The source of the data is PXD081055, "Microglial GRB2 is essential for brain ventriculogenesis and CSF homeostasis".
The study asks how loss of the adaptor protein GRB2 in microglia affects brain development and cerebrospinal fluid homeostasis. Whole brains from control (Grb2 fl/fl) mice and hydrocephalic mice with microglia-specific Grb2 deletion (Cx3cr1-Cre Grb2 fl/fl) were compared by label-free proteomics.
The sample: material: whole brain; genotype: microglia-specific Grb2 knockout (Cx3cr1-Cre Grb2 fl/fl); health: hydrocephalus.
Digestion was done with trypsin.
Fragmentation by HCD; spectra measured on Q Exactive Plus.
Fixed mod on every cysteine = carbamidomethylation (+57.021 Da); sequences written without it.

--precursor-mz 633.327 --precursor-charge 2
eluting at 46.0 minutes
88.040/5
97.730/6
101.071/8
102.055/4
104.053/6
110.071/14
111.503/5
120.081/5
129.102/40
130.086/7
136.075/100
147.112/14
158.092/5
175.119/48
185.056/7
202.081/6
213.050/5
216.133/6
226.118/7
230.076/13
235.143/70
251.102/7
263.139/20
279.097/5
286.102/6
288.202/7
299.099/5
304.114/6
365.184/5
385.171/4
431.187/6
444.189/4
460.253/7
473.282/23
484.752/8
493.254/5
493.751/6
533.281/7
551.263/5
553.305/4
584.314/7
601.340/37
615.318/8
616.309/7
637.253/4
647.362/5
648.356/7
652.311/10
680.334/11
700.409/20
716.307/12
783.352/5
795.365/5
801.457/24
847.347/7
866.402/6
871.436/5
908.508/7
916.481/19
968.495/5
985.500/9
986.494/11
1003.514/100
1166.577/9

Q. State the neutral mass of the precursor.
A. 1264.639 Da, from (m/z − 1.00728) × 2.

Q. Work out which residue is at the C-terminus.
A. Arginine (R).

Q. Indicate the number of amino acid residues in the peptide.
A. 11 residues in total.

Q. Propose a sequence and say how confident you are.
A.
1. VYSDTVQGQLR | 99%

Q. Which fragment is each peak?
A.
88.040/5 imm. D
97.730/6 ?
101.071/8 imm. Q
102.055/4 ?
104.053/6 ?
110.071/14 ?
111.503/5 ?
120.081/5 ?
129.102/40 ?
130.086/7 ?
136.075/100 imm. Y
147.112/14 ?
158.092/5 y1-NH3
175.119/48 y1
185.056/7 ?
202.081/6 ?
213.050/5 ?
216.133/6 ?
226.118/7 ?
230.076/13 ?
235.143/70 a2
251.102/7 int. YS
263.139/20 b2
279.097/5 ?
286.102/6 int. SDT-H2O
288.202/7 y2
299.099/5 ?
304.114/6 int. SDT
365.184/5 ?
385.171/4 ?
431.187/6 ?
444.189/4 ?
460.253/7 ?
473.282/23 y4
484.752/8 ?
493.254/5 y9-H2O 2+
493.751/6 y9-NH3 2+
533.281/7 ?
551.263/5 ?
553.305/4 ?
584.314/7 y5-NH3
601.340/37 y5
615.318/8 ?
616.309/7 ?
637.253/4 ?
647.362/5 ?
648.356/7 ?
652.311/10 ?
680.334/11 ?
700.409/20 y6
716.307/12 ?
783.352/5 ?
795.365/5 ?
801.457/24 y7
847.347/7 ?
866.402/6 ?
871.436/5 ?
908.508/7 ?
916.481/19 y8
968.495/5 ?
985.500/9 y9-H2O
986.494/11 y9-NH3
1003.514/100 y9
1166.577/9 y10
Another precursor seems to contribute: SKPGAAM(+15.99)VEM(+15.99)ADGYAVDR (3+), giving b2 = 216.133, y4 = 460.253, y6 = 680.334, y7 = 795.365, y8 = 866.402